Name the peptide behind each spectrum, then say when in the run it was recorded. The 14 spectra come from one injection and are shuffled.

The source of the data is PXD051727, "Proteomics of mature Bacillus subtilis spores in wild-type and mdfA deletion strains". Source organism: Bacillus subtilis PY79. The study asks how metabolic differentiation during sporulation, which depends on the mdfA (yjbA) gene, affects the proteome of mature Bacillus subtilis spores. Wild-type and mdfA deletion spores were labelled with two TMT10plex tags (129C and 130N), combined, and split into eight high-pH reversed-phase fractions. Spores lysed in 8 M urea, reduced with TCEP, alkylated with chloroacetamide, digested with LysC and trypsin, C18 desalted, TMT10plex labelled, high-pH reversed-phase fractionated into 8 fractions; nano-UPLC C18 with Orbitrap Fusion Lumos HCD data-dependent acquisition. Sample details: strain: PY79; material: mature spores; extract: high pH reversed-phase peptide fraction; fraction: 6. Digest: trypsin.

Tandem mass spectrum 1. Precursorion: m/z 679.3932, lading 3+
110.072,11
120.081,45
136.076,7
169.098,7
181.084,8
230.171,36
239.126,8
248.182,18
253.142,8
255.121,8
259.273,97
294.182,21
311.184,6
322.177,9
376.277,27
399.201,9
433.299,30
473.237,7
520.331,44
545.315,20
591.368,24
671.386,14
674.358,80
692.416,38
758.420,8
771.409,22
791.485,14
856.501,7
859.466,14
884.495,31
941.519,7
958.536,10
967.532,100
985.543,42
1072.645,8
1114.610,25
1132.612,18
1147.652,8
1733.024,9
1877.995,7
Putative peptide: (+229.16)-VTDEPLTFLVTASGK(+229.16)
Match confidence: confident
Close rivals: n/a
Ion assignments: 376.277: y1; 433.299: y2; 520.331: y3; 591.368: y4; 692.416: y5; 791.485: y6; 545.315: b3; 674.358: b4; 771.409: b5; 884.495: b6; 985.543: b7; 1132.612: b8; 967.532: b7-H2O; 1114.610: b8-H2O; 856.501: a6; 120.081: immonium F; 230.171: whole tag
Elution time: 95.1 minutes

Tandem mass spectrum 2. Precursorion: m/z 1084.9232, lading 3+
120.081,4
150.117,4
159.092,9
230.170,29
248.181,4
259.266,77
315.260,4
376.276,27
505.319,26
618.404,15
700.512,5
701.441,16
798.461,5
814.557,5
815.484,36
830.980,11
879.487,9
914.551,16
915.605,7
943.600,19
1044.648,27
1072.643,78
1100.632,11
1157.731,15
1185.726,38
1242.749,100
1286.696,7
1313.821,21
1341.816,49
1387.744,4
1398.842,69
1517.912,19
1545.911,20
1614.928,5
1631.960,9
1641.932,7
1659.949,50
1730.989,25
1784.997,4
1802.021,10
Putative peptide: (+229.16)-LK(+229.16)NEEIGVGFNAATGEWVNM(+15.99)IEK(+229.16)
Match confidence: confident
Close rivals: n/a
Ion assignments: 376.276: y1; 505.319: y2; 618.404: y3; 879.487: y5; 700.512: b2; 814.557: b3; 943.600: b4; 1072.643: b5; 1185.726: b6; 1242.749: b7; 1341.816: b8; 1398.842: b9; 1545.911: b10; 1659.949: b11; 1730.989: b12; 1802.021: b13; 701.441: y4-CH4SO; 815.484: y5-CH4SO; 914.551: y6-CH4SO; 1100.632: y7-CH4SO; 1286.696: y9-CH4SO; 1387.744: y10-CH4SO; 1641.932: b11-H2O; 1784.997: b13-NH3; 315.260: a1; 915.605: a4; 1044.648: a5; 1157.731: a6; 1313.821: a8; 1517.912: a10; 1631.960: a11; 120.081: immonium F; 159.092: immonium W; 230.170: whole tag
Elution time: 85.7 minutes

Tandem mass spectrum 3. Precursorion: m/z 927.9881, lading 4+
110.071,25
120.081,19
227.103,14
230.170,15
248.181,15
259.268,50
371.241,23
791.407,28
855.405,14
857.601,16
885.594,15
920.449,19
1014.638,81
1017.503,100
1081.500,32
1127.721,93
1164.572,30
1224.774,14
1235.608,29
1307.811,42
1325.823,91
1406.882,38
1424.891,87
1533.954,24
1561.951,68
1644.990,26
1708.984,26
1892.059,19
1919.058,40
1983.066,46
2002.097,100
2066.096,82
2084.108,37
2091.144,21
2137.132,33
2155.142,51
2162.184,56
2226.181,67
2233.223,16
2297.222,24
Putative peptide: (+229.16)-K(+229.16)QGIELPTVHM(+15.99)C(+57.02)NTAAAIAFPEFSADM(+15.99)IR
Match confidence: probable
Close rivals: n/a
Ion assignments: 855.405: y7; 1081.500: y9; 885.594: b4; 1014.638: b5; 1127.721: b6; 1224.774: b7; 1325.823: b8; 1424.891: b9; 1561.951: b10; 1708.984: b11; 1983.066: b13; 2084.108: b14; 2155.142: b15; 2226.181: b16; 2297.222: b17; 371.241: y3-CH4SO; 791.407: y7-CH4SO; 920.449: y8-CH4SO; 1017.503: y9-CH4SO; 1164.572: y10-CH4SO; 1235.608: y11-CH4SO; 1307.811: b8-H2O; 1406.882: b9-H2O; 1644.990: b11-CH4SO; 1919.058: b13-CH4SO; 2066.096: b14-H2O; 2091.144: b15-CH4SO; 2137.132: b15-H2O; 2162.184: b16-CH4SO; 2233.223: b17-CH4SO; 857.601: a4; 1533.954: a10; 227.103: internal PE; 110.071: immonium H; 120.081: immonium F; 230.170: whole tag
Elution time: 82.7 minutes

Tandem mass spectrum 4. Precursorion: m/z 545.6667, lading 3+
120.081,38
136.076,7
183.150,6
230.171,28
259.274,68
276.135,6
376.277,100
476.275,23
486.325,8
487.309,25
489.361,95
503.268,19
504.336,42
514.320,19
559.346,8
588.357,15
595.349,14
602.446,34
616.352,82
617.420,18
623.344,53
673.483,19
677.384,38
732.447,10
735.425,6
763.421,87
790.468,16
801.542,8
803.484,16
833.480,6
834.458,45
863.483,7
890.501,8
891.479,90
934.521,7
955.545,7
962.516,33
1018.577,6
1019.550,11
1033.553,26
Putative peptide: (+229.16)-SEGIFAGAAIIK(+229.16)
Match confidence: confident
Close rivals: n/a
Ion assignments: 376.277: y1; 489.361: y2; 602.446: y3; 673.483: y4; 801.542: y6; 503.268: b3; 616.352: b4; 763.421: b5; 834.458: b6; 891.479: b7; 962.516: b8; 1033.553: b9; 588.357: a4; 735.425: a5; 863.483: a7; 934.521: a8; 276.135: internal FAG; 120.081: immonium F; 230.171: whole tag
Elution time: 76.8 minutes

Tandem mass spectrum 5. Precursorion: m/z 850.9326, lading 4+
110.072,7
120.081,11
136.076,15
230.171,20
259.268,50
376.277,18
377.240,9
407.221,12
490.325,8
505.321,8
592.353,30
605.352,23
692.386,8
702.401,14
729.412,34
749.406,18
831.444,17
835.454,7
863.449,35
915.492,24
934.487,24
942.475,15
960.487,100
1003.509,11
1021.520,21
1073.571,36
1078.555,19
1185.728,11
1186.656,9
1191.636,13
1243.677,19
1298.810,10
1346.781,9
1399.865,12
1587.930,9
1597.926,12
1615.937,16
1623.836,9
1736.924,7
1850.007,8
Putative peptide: (+229.16)-FIDSGNASPAFNM(+15.99)ALDEALLYWHSEK(+229.16)
Match confidence: confident
Close rivals: n/a
Ion assignments: 376.277: y1; 505.321: y2; 592.353: y3; 729.412: y4; 915.492: y5; 1078.555: y6; 1191.636: y7; 377.240: b1; 490.325: b2; 605.352: b3; 692.386: b4; 749.406: b5; 863.449: b6; 934.487: b7; 1021.520: b8; 1003.509: b8-H2O; 835.454: a6; 110.072: immonium H; 120.081: immonium F; 136.076: immonium Y; 230.171: whole tag
Elution time: 112.2 minutes

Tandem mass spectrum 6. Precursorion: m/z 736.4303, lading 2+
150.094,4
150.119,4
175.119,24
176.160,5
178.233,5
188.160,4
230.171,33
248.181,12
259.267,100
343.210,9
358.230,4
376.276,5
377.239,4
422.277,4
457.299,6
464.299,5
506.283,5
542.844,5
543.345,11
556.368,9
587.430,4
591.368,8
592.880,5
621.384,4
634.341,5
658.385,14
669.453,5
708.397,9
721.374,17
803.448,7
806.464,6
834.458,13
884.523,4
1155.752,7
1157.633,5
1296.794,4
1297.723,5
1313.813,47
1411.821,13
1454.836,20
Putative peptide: (+229.16)-FEQSIPPLRR
Match confidence: confident
Close rivals: n/a
Ion assignments: 175.119: y1; 377.239: b1; 506.283: b2; 634.341: b3; 721.374: b4; 834.458: b5; 621.384: y5-NH3; 806.464: a5; 230.171: whole tag
Elution time: 50.0 minutes

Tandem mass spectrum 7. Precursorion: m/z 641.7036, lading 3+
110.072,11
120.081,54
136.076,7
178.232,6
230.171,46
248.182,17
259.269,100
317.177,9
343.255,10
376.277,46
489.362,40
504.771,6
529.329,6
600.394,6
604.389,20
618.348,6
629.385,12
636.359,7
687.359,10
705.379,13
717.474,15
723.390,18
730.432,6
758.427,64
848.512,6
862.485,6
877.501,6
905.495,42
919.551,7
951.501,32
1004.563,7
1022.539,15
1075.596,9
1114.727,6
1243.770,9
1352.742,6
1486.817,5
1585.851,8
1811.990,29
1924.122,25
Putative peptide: (+229.16)-LATNEFVAMLDLK(+229.16)
Match confidence: confident
Close rivals: n/a
Ion assignments: 376.277: y1; 489.362: y2; 604.389: y3; 717.474: y4; 848.512: y5; 919.551: y6; 343.255: b1; 629.385: b4; 758.427: b5; 905.495: b6; 1004.563: b7; 1075.596: b8; 730.432: a5; 877.501: a6; 120.081: immonium F; 230.171: whole tag
Elution time: 107.1 minutes

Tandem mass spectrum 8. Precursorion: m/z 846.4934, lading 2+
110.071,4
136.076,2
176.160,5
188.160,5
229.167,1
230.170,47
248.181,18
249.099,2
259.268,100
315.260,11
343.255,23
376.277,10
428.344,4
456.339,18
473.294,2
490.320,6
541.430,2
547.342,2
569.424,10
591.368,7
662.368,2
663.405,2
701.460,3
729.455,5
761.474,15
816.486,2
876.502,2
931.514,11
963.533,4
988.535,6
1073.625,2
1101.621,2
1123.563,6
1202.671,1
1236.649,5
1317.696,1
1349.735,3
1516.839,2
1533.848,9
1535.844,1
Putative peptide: (+229.16)-LLLC(+57.02)SDGLTNK(+229.16)
Match confidence: confident
Close rivals: n/a
Ion assignments: 376.277: y1; 490.320: y2; 591.368: y3; 761.474: y5; 876.502: y6; 963.533: y7; 1123.563: y8; 1236.649: y9; 1349.735: y10; 343.255: b1; 456.339: b2; 569.424: b3; 729.455: b4; 816.486: b5; 931.514: b6; 988.535: b7; 1101.621: b8; 1202.671: b9; 473.294: y2-NH3; 315.260: a1; 428.344: a2; 541.430: a3; 701.460: a4; 1073.625: a8; 230.170: whole tag
Elution time: 70.3 minutes

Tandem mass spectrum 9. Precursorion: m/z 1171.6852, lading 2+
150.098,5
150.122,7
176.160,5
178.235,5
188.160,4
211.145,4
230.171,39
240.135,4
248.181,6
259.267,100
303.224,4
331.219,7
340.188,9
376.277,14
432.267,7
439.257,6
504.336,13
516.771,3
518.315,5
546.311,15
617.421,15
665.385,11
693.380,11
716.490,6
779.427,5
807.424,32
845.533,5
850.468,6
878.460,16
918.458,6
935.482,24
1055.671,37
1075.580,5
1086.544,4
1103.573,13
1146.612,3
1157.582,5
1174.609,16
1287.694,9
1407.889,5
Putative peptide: (+229.16)-TTNFNAGPAALPLEVLQK(+229.16)
Match confidence: probable
Close rivals: n/a
Ion assignments: 376.277: y1; 504.336: y2; 617.421: y3; 716.490: y4; 845.533: y5; 1055.671: y7; 1407.889: y11; 331.219: b1; 432.267: b2; 546.311: b3; 693.380: b4; 807.424: b5; 878.460: b6; 935.482: b7; 1103.573: b9; 1174.609: b10; 1287.694: b11; 918.458: b7-NH3; 1086.544: b9-NH3; 1157.582: b10-NH3; 303.224: a1; 518.315: a3; 665.385: a4; 779.427: a5; 850.468: a6; 1075.580: a9; 1146.612: a10; 211.145: internal LP; 240.135: internal PAA; 340.188: internal PLE; 439.257: internal PLEV; 230.171: whole tag
Elution time: 95.1 minutes

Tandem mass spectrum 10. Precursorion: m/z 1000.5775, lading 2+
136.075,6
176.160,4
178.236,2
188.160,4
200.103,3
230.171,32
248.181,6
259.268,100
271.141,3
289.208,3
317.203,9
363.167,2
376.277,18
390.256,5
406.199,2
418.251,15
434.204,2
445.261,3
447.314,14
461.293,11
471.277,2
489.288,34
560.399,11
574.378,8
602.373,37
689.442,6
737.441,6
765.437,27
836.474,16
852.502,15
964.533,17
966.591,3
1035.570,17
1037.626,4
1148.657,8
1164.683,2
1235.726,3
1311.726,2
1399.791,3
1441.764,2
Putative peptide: (+229.16)-STALYAQAIYELAK(+229.16)
Match confidence: confident
Close rivals: n/a
Ion assignments: 376.277: y1; 447.314: y2; 560.399: y3; 689.442: y4; 852.502: y5; 1164.683: y8; 1235.726: y9; 317.203: b1; 418.251: b2; 489.288: b3; 602.373: b4; 765.437: b5; 836.474: b6; 964.533: b7; 1035.570: b8; 1148.657: b9; 1311.726: b10; 471.277: b3-H2O; 289.208: a1; 390.256: a2; 461.293: a3; 574.378: a4; 737.441: a5; 200.103: internal AQ; 271.141: internal AQA; 363.167: internal YAQ; 406.199: internal IYE; 434.204: internal YAQA; 136.075: immonium Y; 230.171: whole tag
Elution time: 92.3 minutes

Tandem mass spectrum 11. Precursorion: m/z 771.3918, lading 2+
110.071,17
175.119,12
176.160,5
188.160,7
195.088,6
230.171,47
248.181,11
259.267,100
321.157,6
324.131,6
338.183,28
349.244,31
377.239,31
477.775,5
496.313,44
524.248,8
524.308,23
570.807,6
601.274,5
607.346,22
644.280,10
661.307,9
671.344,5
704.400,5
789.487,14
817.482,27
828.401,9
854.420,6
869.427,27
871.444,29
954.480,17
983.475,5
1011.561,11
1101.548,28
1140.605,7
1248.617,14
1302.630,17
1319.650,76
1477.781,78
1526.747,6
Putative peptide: (+229.16)-FFM(+15.99)PIHGEYR
Match confidence: confident
Close rivals: n/a
Ion assignments: 175.119: y1; 338.183: y2; 524.248: y4; 661.307: y5; 871.444: y7; 377.239: b1; 524.308: b2; 671.344: b3; 321.157: y2-NH3; 644.280: y5-NH3; 854.420: y7-NH3; 954.480: y8-CH4SO; 1101.548: y9-CH4SO; 607.346: b3-CH4SO; 704.400: b4-CH4SO; 817.482: b5-CH4SO; 1011.561: b7-CH4SO; 1140.605: b8-CH4SO; 349.244: a1; 496.313: a2; 324.131: internal HGE; 110.071: immonium H; 230.171: whole tag
Elution time: 54.5 minutes

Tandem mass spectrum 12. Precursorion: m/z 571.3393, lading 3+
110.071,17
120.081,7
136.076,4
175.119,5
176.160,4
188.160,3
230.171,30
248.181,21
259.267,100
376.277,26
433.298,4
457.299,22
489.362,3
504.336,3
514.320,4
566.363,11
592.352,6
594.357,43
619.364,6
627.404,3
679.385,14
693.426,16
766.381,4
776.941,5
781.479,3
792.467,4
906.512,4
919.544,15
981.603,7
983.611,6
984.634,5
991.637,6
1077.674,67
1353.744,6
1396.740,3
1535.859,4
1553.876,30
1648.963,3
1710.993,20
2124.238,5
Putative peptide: (+229.16)-VQHVINISTDK(+229.16)
Match confidence: confident
Close rivals: n/a
Ion assignments: 376.277: y1; 592.352: y3; 679.385: y4; 792.467: y5; 906.512: y6; 457.299: b2; 594.357: b3; 693.426: b4; 619.364: y9-H2O 2+; 566.363: a3; 110.071: immonium H; 230.171: whole tag
Elution time: 49.0 minutes

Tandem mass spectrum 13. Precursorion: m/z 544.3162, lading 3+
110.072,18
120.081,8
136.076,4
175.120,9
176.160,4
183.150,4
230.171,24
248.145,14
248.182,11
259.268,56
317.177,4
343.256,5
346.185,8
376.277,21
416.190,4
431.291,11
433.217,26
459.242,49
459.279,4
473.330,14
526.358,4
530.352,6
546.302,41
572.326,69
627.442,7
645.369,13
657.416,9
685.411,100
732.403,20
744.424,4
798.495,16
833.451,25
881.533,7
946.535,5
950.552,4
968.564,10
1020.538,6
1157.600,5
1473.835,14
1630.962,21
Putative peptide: (+229.16)-NDLLITSVLSGNR
Match confidence: confident
Close rivals: n/a
Ion assignments: 175.120: y1; 346.185: y3; 433.217: y4; 546.302: y5; 645.369: y6; 732.403: y7; 833.451: y8; 946.535: y9; 459.242: b2; 572.326: b3; 685.411: b4; 798.495: b5; 416.190: y4-NH3; 881.533: b6-H2O; 968.564: b7-H2O; 657.416: a4; 230.171: whole tag
Elution time: 80.3 minutes

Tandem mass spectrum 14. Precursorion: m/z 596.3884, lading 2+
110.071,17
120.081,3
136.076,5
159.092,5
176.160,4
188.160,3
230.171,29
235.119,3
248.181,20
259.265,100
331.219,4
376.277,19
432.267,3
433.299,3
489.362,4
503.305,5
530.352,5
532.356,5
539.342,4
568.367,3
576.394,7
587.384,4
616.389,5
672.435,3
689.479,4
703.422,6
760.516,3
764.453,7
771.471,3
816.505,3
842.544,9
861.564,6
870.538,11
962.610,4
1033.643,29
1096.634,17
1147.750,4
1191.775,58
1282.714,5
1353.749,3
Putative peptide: (+229.16)-TTALSLK(+229.16)
Match confidence: confident
Close rivals: n/a
Ion assignments: 376.277: y1; 489.362: y2; 576.394: y3; 689.479: y4; 760.516: y5; 861.564: y6; 331.219: b1; 432.267: b2; 503.305: b3; 616.389: b4; 703.422: b5; 816.505: b6; 587.384: p-H2O 2+; 1191.775: p; 230.171: whole tag
Elution time: 49.6 minutes